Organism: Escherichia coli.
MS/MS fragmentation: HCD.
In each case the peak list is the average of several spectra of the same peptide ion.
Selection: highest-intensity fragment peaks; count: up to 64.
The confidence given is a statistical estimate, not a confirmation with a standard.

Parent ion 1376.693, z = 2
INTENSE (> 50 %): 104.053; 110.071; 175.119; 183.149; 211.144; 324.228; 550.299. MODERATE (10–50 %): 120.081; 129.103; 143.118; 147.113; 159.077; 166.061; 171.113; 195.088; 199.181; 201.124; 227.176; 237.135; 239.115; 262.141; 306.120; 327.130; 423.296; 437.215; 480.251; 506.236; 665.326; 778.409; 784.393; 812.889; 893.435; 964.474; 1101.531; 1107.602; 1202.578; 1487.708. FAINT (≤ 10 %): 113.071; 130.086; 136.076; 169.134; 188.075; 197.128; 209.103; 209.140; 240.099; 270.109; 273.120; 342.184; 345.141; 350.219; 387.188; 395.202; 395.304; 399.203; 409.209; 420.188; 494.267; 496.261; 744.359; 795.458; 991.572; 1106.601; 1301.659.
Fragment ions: 175.119 y1, 437.215 y3, 550.299 y4, 665.326 y5, 778.409 y6, 893.435 y7, 964.474 y8, 1101.531 y9, 1202.578 y10, 1301.659 y11, 1487.708 y13, 744.359 y13++, 812.889 y14++, 273.120 y2-NH3, 420.188 y3-NH3, 143.118 IG-CO internal, 171.113 IG internal, 183.149 PL-CO internal, 195.088 HG internal, 199.181 LL-CO internal, 201.124 VT internal, 209.103 HA internal, 209.140 VH-CO internal, 211.144 PL internal, 227.176 LL internal, 237.135 VH internal, 239.115 TH internal, 324.228 PLL internal, 350.219 LVH internal, 387.188 GEVT internal, 423.296 PLLV internal, 104.053 immonium M, 110.071 immonium H, 120.081 immonium F
Call: MEKIGM(ox)PLLVHGEVTHADIDIFDR
P(correct): 50%
Runners-up: M(ox)EKIGMPLLVHGEVTHADIDIFDR [50%]
Protein match: Dihydroorotase (pyrC, P05020)